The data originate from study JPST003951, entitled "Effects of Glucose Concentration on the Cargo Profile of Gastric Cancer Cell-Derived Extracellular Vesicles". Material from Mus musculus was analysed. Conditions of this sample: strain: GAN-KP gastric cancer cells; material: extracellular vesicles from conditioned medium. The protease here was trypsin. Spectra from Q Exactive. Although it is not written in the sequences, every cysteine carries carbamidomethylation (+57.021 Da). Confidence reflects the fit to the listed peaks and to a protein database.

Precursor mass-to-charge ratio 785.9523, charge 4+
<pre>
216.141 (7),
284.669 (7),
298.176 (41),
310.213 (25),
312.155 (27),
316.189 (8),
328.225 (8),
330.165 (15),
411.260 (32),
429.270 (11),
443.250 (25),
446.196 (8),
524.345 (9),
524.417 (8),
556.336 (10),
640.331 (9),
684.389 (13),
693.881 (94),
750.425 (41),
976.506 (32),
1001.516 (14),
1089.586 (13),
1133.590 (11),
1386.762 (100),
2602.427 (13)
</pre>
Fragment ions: [(298.176, "internal-PTV"), (310.213, "internal-ILT-H2O"), (312.155, "b(3)-H2O"), (316.189, "internal-LTT"), (328.225, "internal-ILT"), (330.165, "b(3)"), (411.260, "internal-IPTV"), (429.270, "internal-ILTT"), (443.250, "b(4)"), (556.336, "b(5)"), (684.389, "y(5)"), (693.881, "y(11)++"), (750.425, "y(12)++"), (976.506, "y(7)"), (1001.516, "b(10)"), (1089.586, "y(8)"), (1386.762, "y(11)")]
Peptide candidates:
* VTEILTTAGDVITLTIIPTVIYEHMIKR	90%
Modified residues: none; Monoisotopic mass: 3139.7567 Da; Backbone bonds with an ion: 9 of 27; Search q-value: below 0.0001; Precursor neutral mass: 3139.780 Da